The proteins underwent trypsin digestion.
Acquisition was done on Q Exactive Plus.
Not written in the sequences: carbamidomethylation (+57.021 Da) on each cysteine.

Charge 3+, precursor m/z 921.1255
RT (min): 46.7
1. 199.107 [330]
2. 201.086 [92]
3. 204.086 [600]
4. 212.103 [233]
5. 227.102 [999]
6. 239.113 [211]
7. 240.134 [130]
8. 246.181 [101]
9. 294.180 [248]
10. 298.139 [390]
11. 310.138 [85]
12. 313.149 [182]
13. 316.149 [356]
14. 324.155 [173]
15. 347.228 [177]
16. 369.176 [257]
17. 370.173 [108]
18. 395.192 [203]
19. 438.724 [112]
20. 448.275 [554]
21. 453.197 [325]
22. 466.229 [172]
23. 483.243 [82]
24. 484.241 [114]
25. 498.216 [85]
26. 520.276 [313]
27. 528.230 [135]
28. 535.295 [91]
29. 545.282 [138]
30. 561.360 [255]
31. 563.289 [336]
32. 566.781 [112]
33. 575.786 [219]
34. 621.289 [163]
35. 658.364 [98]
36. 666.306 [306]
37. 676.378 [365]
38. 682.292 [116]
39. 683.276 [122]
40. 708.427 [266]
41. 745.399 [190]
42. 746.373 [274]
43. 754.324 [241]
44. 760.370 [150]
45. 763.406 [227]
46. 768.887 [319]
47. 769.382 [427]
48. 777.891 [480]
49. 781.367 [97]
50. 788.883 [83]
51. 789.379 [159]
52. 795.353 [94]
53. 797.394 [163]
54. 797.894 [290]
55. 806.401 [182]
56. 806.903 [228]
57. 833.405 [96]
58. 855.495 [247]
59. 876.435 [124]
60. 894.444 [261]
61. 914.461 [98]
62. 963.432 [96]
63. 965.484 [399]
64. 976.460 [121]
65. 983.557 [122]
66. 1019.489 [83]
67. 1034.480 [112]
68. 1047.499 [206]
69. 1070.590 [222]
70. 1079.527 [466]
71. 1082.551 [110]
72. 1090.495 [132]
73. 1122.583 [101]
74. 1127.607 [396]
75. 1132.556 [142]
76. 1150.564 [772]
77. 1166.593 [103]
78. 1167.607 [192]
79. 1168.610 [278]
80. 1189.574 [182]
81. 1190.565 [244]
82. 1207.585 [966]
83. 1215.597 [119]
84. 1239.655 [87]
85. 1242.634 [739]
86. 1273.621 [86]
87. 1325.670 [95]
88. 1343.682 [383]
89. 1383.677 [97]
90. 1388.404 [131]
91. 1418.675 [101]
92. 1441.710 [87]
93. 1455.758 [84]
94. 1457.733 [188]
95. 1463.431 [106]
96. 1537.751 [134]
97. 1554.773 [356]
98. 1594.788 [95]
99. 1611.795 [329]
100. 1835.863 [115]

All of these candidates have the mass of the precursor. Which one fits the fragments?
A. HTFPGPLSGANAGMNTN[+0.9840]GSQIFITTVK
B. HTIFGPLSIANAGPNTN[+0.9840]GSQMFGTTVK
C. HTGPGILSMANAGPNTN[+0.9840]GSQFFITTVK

(C)

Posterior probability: 99%
Fragment assignments:
- int. PN, 212.103
- b2, 239.113
- y2, 246.181
- int. PNT, 313.149
- y3, 347.228
- int. GPNT, 370.173
- b9-H2O++, 438.724
- y4, 448.275
- b10++, 483.243
- a6, 535.295
- b6-H2O, 545.282
- y5, 561.360
- b6, 563.289
- b12-H2O++, 566.781
- b12++, 575.786
- b7-H2O, 658.364
- b7, 676.378
- y6, 708.427
- b8-H2O, 745.399
- b16++, 760.370
- b8, 763.406
- y14-H2O++, 768.887
- y14-NH3++, 769.382
- y14++, 777.891
- y15-H2O++, 797.394
- y15-NH3++, 797.894
- y15++, 806.401
- y15++ iso1, 806.903
- y16-NH3++, 833.405
- y7, 855.495
- b9-H2O, 876.435
- b9, 894.444
- b10, 965.484
- y8, 983.557
- y9, 1070.590
- b11, 1079.527
- y10, 1127.607
- b12-H2O, 1132.556
- b12, 1150.564
- b13-H2O, 1189.574
- b13-NH3, 1190.565
- b13, 1207.585
- y11, 1242.634
- y12-H2O, 1325.670
- y12, 1343.682
- b15, 1418.675
- y13, 1457.733
- y14-NH3, 1537.751
- y14, 1554.773
- y15, 1611.795